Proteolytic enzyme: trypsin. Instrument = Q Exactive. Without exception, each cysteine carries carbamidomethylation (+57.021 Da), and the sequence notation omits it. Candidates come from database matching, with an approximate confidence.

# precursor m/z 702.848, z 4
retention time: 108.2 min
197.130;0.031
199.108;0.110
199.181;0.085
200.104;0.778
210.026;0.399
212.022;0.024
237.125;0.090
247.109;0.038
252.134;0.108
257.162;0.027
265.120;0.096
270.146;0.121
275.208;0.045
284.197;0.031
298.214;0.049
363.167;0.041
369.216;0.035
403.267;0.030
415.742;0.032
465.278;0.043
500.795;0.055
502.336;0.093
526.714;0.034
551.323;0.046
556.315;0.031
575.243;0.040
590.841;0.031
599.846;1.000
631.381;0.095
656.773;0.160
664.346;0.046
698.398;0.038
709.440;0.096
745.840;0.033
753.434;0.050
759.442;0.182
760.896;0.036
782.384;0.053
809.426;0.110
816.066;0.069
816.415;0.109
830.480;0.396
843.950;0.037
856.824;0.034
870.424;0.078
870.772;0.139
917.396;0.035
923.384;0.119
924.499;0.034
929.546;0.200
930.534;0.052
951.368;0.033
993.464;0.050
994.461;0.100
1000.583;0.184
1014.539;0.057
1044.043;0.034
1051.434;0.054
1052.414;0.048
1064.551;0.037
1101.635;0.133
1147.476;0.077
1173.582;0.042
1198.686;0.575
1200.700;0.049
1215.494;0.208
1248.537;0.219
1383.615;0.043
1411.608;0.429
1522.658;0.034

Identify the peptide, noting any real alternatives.
AQYTMQFDHYEPVPTAVAQEVQKK 0.99

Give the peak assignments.
275.208	y2
403.267	y3
502.336	y4
631.381	y5
759.442	y6
830.480	y7
415.742	y7²⁺
929.546	y8
465.278	y8²⁺
1000.583	y9
500.795	y9²⁺
1101.635	y10
551.323	y10²⁺
1198.686	y11
599.846	y11²⁺
843.950	y15²⁺
782.384	y20³⁺
816.066	y21³⁺
870.424	y22³⁺
200.104	b2
363.167	b3
590.841	y11-H2O²⁺
753.434	y14-H2O²⁺
197.130	int(PV)
199.108	int(PT)
237.125	int(YT-CO)
247.109	int(YT-H2O)
252.134	int(PTA-H2O)
257.162	int(QK)
265.120	int(YT)
270.146	int(PTA)
369.216	int(VPTA)

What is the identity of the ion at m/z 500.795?
At m/z 500.795 the ion is y9²⁺, which denotes the last 9 residues (AVAQEVQKK), charge 2+.

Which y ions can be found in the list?
y2, y3, y4, y5, y6, y7, y8, y9, y10, y11, y15, y20, y21 and y22.

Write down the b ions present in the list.
b2 and b3.